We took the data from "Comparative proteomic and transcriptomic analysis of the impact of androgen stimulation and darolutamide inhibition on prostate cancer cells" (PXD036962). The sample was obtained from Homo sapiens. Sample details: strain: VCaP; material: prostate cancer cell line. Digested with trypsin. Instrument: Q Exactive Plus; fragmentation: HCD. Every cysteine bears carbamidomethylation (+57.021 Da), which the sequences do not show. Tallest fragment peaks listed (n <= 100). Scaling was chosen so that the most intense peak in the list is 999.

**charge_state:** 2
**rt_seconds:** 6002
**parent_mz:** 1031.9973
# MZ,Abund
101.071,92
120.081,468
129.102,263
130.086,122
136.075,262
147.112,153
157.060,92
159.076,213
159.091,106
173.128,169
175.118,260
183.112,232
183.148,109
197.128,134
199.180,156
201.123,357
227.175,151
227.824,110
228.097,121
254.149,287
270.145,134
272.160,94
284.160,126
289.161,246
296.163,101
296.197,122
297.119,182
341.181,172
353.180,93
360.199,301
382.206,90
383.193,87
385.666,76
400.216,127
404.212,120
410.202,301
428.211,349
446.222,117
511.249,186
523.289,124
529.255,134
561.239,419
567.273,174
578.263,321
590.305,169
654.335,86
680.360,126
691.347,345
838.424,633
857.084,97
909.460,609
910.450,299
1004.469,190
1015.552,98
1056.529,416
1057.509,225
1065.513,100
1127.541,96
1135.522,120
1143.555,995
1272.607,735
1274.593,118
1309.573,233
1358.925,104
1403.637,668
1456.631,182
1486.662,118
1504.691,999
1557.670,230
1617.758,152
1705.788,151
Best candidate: LSASSLTMESFAFLW[Dioxidation]AGGR (90%)
Formula: C92H139N23O29S | Theoretical neutral mass: 2061.9830 Da | Error: -1.4 ppm | Matched intensity: 60% | Order taken from the database: L1-S2
Annotation:
| m/z | ion |
|---|---|
| 175.12 | y1 |
| 289.16 | y3 |
| 360.20 | y4 |
| 578.26 | y5 |
| 691.35 | y6 |
| 838.42 | y7 |
| 909.46 | y8 |
| 1056.53 | y9 |
| 1143.56 | y10 |
| 1272.61 | y11 |
| 1403.64 | y12 |
| 1504.69 | y13 |
| 1617.76 | y14 |
| 201.12 | b2 |
| 272.16 | b3 |
| 446.22 | b5 |
| 561.24 | y5-NH3 |
| 1486.66 | y13-H2O |
| 183.11 | b2-H2O |
| 254.15 | b3-H2O |
| 341.18 | b4-H2O |
| 428.21 | b5-H2O |
| 173.13 | a2 |
| 159.08 | int(SA) |
| 120.08 | F immonium |
| 159.09 | W immonium |